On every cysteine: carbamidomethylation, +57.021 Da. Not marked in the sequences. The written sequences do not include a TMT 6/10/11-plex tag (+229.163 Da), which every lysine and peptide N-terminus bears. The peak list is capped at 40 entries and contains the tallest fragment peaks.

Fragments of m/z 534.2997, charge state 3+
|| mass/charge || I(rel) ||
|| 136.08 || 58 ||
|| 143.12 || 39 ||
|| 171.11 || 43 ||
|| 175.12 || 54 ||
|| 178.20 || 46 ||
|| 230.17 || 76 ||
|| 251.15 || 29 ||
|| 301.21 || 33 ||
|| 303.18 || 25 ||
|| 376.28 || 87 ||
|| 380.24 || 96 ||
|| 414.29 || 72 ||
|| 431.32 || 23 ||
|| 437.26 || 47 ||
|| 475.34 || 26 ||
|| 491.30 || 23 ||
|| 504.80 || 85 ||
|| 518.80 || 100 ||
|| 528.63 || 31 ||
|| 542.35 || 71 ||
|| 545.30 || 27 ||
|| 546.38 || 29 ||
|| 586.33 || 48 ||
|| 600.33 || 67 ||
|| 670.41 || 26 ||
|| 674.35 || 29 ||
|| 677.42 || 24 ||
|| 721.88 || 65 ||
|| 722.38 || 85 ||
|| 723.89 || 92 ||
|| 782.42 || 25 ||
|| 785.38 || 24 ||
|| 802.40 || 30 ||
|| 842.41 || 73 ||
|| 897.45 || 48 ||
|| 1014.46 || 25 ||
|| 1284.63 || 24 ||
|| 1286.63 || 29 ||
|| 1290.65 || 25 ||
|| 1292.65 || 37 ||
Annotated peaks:
y1	175.12
y6	842.41
y8	1014.46
b3^2	380.24
b4^2	437.26
b5^2	518.80
b6^2	600.33
prec-NH3^3	528.63
Imm-Y	136.08
tag ion	230.17
First choice: KGDNYYLNR (0.99)
Modified residues: only the fixed ones
Molecular formula: C66[13C]8H115N17[15N]2O20
Mass error: -0.1 ppm
Bonds covered: 6 of 8
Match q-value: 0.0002
Protein match: Phenylalanine--tRNA ligase, mitochondrial (Fars2, Q99M01)
Protein's organism: Mus musculus
Residues the ladder does not order: G2-D3, L7-N8

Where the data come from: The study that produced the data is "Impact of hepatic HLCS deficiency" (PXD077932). Organism(s): Mus musculus. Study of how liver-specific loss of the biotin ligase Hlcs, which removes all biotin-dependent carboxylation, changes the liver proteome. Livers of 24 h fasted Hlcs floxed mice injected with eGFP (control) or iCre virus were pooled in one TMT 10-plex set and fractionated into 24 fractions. Sample details: run type: fraction series; material: liver; genotype: Hlcs floxed; time: 24 h fasted; tmt mix: eGFP-injected control and iCre-injected Hlcs liver knockout; fraction: 6. The proteins had been digested by trypsin. The measurements used Orbitrap Fusion Lumos as the mass spectrometer and HCD for fragmentation.